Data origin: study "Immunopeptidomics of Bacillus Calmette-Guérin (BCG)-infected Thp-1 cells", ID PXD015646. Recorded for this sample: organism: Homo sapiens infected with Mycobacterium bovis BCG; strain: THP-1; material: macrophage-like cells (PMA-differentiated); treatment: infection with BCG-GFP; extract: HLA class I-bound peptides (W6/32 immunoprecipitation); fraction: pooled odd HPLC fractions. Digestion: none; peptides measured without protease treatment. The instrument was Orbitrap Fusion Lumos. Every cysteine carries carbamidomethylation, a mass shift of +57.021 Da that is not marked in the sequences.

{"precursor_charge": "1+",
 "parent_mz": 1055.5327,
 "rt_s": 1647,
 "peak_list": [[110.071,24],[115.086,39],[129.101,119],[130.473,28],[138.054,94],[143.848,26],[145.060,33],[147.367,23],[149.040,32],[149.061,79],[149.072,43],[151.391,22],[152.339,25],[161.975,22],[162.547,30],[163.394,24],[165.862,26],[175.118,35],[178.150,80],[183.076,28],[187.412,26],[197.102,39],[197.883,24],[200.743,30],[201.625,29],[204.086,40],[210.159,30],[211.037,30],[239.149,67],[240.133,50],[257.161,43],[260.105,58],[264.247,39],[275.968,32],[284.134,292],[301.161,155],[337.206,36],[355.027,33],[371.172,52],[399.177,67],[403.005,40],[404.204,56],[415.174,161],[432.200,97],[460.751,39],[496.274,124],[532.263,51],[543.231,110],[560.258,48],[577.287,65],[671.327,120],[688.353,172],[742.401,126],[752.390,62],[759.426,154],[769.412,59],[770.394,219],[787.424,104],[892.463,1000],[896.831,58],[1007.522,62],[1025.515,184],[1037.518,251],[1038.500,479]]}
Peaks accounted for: precursor-17 at 1038.500; precursor-18 at 1037.518; b7-17 at 770.394; b6 at 688.353; b4-17 at 415.174; b3 at 301.161; a7 at 759.426; y4 at 496.274; b6-17 at 671.327; b5-17 at 543.231; b7 at 787.424; b4 at 432.200; b7-18 at 769.412; a4 at 404.204; a5 at 532.263; b5 at 560.258; b2 at 145.060
Sequence: SGRMQKVSY
P(correct): 99%
Theoretical neutral mass: 1054.5230 Da; Mass error: +2.3 ppm; From protein: Signal peptide peptidase-like 3 (SPPL3, Q8TCT6); Observed mass: 1054.525 Da